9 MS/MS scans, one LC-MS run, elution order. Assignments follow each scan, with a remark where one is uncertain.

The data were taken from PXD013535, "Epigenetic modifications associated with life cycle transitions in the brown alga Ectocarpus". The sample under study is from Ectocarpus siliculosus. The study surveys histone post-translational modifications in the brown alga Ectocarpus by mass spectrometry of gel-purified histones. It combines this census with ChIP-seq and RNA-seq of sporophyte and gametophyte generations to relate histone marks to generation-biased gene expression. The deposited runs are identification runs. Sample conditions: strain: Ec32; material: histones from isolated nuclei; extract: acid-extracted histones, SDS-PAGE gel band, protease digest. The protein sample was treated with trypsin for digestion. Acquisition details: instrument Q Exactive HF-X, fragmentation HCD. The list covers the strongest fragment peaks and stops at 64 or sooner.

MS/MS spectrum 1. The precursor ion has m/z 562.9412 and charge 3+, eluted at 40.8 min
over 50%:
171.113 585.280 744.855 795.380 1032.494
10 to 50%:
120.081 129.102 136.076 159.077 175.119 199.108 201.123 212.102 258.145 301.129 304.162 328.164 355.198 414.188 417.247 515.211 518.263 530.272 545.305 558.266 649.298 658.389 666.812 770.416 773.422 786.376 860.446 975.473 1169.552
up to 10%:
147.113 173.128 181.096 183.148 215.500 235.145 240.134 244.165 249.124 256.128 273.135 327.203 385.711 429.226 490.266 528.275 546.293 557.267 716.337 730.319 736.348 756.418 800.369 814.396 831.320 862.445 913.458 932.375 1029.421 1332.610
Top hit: PTGVYHGDSDLQLER, probability 0.99
Modifications: none
Theoretical neutral mass: 1685.8009 Da
Mass error: +0.5 ppm
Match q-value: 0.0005
Taxon: Ectocarpus siliculosus
Measured neutral mass: 1685.802 Da
Residues the ladder does not order: none
Matched peaks:
Y immonium: 136.076
internal-TG: 159.077
a2: 171.113
y1: 175.119
b2-H2O: 181.096
b2: 199.108
internal-TGV-H2O: 240.134
b3: 256.128
internal-TGV: 258.145
internal-YH-CO: 273.135
internal-YH: 301.129
y2: 304.162
a4: 327.203
b6^2: 328.164
b4: 355.198
b8^2: 414.188
y3: 417.247
a5: 490.266
b10^2: 515.211
b5: 518.263
y4-NH3: 528.275
y4: 545.305
prec-NH3^3: 557.267
y10^2: 585.280
y5: 658.389
y11^2: 666.812
y12^2: 716.337
y13-NH3^2: 736.348
y13^2: 744.855
y6: 773.422
y14-H2O^2: 786.376
y14^2: 795.380
y7: 860.446
y8: 975.473
b10: 1029.421
y9: 1032.494
y10: 1169.552
y11: 1332.610

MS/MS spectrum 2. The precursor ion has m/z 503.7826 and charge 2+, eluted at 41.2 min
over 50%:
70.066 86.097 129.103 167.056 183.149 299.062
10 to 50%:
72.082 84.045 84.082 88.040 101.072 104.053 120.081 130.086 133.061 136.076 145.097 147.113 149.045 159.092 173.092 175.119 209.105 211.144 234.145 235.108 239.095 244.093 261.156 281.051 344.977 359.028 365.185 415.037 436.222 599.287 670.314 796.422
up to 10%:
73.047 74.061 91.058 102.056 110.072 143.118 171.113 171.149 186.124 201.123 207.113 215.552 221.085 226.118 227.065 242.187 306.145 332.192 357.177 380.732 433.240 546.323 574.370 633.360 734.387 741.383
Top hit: PIYSLTANK, probability 0.98
Modifications: none
Theoretical neutral mass: 1005.5495 Da
Mass error: +1.1 ppm
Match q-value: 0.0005
Measured neutral mass: 1005.551 Da
Residues the ladder does not order: P1-I2
Matched peaks:
P immonium: 70.066
T immonium: 74.061
K-NH3 immonium: 84.082
L/I immonium: 86.097
y1-H2O: 129.103
y1-NH3: 130.086
Y immonium: 136.076
y1: 147.113
a2: 183.149
b2: 211.144
y2: 261.156
y3: 332.192
y4: 433.240
y5: 546.323
y6: 633.360
y7: 796.422

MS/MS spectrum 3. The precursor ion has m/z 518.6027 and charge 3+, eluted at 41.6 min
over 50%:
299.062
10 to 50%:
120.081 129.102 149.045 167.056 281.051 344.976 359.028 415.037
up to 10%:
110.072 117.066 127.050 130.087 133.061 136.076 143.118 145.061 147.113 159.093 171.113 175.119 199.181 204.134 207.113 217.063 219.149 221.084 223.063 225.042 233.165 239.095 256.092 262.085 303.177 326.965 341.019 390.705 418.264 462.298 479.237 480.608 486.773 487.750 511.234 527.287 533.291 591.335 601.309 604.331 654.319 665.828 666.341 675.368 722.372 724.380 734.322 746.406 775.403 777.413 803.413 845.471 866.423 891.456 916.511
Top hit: GSEVQHAVAAADTLGK, probability 0.90
Modifications: none
Theoretical neutral mass: 1552.7845 Da
Mass error: +1.1 ppm
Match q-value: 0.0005
Taxon: Ectocarpus siliculosus
Measured neutral mass: 1552.786 Da
Residues the ladder does not order: G1-S2, E3-Q5, T13-L14
Matched peaks:
H immonium: 110.072
a2: 117.066
b2-H2O: 127.050
y1-H2O: 129.102
y1-NH3: 130.087
b2: 145.061
y1: 147.113
y2: 204.134
b3-H2O: 256.092
y4: 418.264
y11^2: 527.287
y5: 533.291
y6: 604.331
y7: 675.368
y8: 746.406
y9: 845.471
y10: 916.511

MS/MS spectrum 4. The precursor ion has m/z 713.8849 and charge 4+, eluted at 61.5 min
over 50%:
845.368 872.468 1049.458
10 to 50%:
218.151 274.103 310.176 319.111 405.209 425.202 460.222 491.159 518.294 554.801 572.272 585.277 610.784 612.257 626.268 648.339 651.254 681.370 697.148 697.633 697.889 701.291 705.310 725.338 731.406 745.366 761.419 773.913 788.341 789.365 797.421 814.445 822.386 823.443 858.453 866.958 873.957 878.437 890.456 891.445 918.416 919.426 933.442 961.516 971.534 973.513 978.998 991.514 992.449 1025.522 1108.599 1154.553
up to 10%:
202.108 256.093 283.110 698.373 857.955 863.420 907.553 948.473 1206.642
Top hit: RQM[+15.9949]VVDIIHPGVANVSKTELGEMIAK with an M+1 precursor, probability 0.99
Modifications: oxidation on M3
Theoretical neutral mass: 2850.5096 Da
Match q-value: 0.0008
Taxon: Ectocarpus siliculosus
Measured neutral mass: 2851.510 Da (M+1 peak)
Residues the ladder does not order: R1-D6, P10-V12, A13-N14, G21-E22, M23-I24, A25-K26
Matched peaks:
y2: 218.151
b9^2: 554.801
y6: 648.339
b12^2: 681.370
prec-CH4SO^4: 697.633
prec-CH4SO^4 M+1: 697.889
b6: 745.366
y7: 761.419
b14^2: 773.913
b22^3: 797.421
b15-H2O^2: 814.445
b15^2: 823.443
b16-H2O^2: 857.955
b7: 858.453
b16^2: 866.958
y17^2: 872.468
y8: 890.456
b8: 971.534
y9-H2O: 973.513
y9: 991.514
b9: 1108.599
y11: 1206.642

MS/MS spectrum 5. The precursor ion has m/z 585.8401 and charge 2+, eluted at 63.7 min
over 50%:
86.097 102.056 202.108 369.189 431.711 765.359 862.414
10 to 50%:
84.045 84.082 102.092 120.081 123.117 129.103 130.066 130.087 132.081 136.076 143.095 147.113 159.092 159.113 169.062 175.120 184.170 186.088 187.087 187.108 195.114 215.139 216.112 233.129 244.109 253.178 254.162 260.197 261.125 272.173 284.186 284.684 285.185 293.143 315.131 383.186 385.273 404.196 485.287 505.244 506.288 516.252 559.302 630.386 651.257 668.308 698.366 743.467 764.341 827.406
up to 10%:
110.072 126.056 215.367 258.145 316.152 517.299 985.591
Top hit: GQELLIAADLK, probability 0.95
Modifications: none
Theoretical neutral mass: 1169.6656 Da
Mass error: +0.0 ppm
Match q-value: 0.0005
Taxon: Ectocarpus siliculosus
Measured neutral mass: 1169.666 Da
Residues the ladder does not order: G1-Q2, A7-D9
Matched peaks:
E-H2O immonium: 84.045
K-NH3 immonium: 84.082
L/I immonium: 86.097
E immonium: 102.056
y1-H2O: 129.103
y1-NH3: 130.087
y1: 147.113
b2-NH3: 169.062
b2: 186.088
y2: 260.197
b3: 315.131
y5: 517.299
y6: 630.386
y7: 743.467
y9: 985.591

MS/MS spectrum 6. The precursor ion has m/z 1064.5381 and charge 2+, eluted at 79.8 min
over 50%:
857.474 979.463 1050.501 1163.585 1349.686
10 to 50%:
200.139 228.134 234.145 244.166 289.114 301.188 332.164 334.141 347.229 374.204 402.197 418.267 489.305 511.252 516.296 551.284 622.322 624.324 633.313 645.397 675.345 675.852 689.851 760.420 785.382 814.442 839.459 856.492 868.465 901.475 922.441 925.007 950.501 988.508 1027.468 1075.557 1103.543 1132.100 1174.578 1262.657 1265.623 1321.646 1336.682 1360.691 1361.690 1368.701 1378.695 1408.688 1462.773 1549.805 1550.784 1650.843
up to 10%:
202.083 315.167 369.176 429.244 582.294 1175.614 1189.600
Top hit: SNLYTSISVLAGHYASYGPK, probability 0.99
Modifications: none
Theoretical neutral mass: 2127.0637 Da
Mass error: -0.9 ppm
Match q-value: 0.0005
Taxon: Ectocarpus siliculosus
Measured neutral mass: 2127.062 Da
Residues the ladder does not order: S1-N2, S16-Y17, P19-K20
Matched peaks:
b2: 202.083
y2: 244.166
y3: 301.188
b3: 315.167
y5: 551.284
y11^2: 582.294
y6: 622.322
y13^2: 675.345
y13^2 M+1: 675.852
y7: 785.382
y8: 922.441
y9: 979.463
y10: 1050.501
y11: 1163.585
b12-NH3: 1189.600
y12: 1262.657
y13: 1349.686
y14: 1462.773
y15: 1549.805
y16: 1650.843

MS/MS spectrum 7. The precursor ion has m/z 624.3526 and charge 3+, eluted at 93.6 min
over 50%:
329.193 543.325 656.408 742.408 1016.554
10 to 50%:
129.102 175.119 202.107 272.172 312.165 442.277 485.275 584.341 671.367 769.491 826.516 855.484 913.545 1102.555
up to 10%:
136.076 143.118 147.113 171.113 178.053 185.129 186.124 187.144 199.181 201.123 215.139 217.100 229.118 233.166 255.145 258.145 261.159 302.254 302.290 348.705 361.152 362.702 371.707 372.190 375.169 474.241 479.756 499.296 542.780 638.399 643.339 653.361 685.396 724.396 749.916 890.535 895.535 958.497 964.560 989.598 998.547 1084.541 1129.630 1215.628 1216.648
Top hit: AGKDLVSALCSGLLTIGPR, probability 0.99
Modifications: none
Theoretical neutral mass: 1870.0346 Da
Mass error: +0.7 ppm
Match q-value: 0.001
Taxon: Ectocarpus siliculosus
Measured neutral mass: 1870.036 Da
Residues the ladder does not order: A1-D4
Matched peaks:
internal-GL-CO: 143.118
internal-GL: 171.113
y1: 175.119
internal-AL: 185.129
internal-GK: 186.124
internal-LT-CO: 187.144
internal-DL-CO: 201.123
internal-LT: 215.139
internal-LC: 217.100
internal-DL: 229.118
y2-NH3: 255.145
internal-VSA: 258.145
y2: 272.172
y3-NH3: 312.165
y3: 329.193
internal-LCSG: 361.152
b8-H2O^2: 362.702
b8^2: 371.707
b4: 372.190
internal-SALC: 375.169
y4: 442.277
b10^2: 479.756
b5: 485.275
b12-H2O^2: 542.780
y5: 543.325
b6: 584.341
y6-H2O: 638.399
b7-H2O: 653.361
y6: 656.408
b7: 671.367
b8-H2O: 724.396
b8: 742.408
y7: 769.491
y8: 826.516
b9: 855.484
y9-H2O: 895.535
y9: 913.545
b10: 958.497
y10-H2O: 998.547
y10: 1016.554
b12-H2O: 1084.541
b12: 1102.555
y11: 1129.630
b13: 1215.628

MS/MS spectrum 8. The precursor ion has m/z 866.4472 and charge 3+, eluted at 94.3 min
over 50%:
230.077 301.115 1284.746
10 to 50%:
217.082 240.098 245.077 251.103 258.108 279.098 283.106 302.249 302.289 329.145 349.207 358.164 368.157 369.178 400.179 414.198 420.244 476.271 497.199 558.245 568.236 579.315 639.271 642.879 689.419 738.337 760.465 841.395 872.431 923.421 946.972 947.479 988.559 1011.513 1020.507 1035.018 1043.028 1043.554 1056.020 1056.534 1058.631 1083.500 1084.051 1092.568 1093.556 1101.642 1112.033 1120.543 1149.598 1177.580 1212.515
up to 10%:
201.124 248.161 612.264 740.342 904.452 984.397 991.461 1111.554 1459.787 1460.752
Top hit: NN[+0.9840]AIVGNIGHFDNEIDLAGLVATTK, probability 0.55 / N[+0.9840]NAIVGNIGHFDNEIDLAGLVATTK, probability 0.45
Taxon: Ectocarpus siliculosus
Measured neutral mass: 2596.320 Da
Matched peaks (first sequence):
b2: 230.077
y2: 248.161
b3-H2O: 283.106
b3: 301.115
y3: 349.207
internal-EID: 358.164
b4: 414.198
y4: 420.244
y7: 689.419
b14-NH3^2: 740.342
y8: 760.465
y10: 988.559
y20^2: 1043.028
y21-NH3^2: 1084.051
y21^2: 1092.568
y11: 1101.642
b11-H2O: 1120.543
y14: 1459.787

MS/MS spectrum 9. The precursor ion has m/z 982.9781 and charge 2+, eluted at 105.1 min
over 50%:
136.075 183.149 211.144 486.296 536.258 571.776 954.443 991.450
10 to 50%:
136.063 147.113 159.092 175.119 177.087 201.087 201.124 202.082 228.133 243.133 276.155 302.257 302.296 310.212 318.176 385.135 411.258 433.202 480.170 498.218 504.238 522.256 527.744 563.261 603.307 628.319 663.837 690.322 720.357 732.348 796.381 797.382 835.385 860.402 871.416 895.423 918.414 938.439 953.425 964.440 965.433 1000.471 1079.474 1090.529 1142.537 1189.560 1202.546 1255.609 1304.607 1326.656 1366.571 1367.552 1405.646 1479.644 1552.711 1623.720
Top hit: ELLSNYDFPGDDIPIVTG, probability 0.90
Modifications: none
Theoretical neutral mass: 1963.9415 Da
Mass error: +0.1 ppm
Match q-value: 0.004
Taxon: Ectocarpus siliculosus
Measured neutral mass: 1963.942 Da
Residues the ladder does not order: E1-L2, L3-Y6, F8-D12, P14-I15, T17-G18
Matched peaks:
Y immonium: 136.075
y2: 177.087
b2: 243.133
y3: 276.155
internal-PIV: 310.212
internal-PGDD: 385.135
internal-PIVT: 411.258
internal-SNYD: 480.170
y5: 486.296
internal-PGDDI: 498.218
b6: 720.357
b7: 835.385
b8-H2O: 964.440
b8-NH3: 965.433
b12: 1366.571
b13: 1479.644